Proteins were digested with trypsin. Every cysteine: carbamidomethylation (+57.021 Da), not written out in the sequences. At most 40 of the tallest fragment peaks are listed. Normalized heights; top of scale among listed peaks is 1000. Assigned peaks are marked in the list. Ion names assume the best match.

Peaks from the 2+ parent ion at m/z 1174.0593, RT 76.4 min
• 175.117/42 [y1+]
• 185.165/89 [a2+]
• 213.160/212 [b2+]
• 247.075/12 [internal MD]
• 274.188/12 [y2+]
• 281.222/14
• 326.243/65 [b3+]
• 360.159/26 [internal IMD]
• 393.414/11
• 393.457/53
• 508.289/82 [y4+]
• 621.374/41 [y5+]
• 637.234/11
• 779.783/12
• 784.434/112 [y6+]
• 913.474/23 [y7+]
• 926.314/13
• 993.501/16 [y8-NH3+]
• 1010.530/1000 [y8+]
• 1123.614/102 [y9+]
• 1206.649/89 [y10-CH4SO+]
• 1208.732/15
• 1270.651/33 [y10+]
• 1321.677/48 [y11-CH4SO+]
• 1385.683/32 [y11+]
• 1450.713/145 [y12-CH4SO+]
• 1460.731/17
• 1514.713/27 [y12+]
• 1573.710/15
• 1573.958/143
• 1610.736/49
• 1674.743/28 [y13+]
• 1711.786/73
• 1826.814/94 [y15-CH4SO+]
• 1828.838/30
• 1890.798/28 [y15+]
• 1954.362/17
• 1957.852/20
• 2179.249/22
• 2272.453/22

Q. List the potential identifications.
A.
#1 VLIMDTCEDM(+15.99)IPEYLSFVR 99%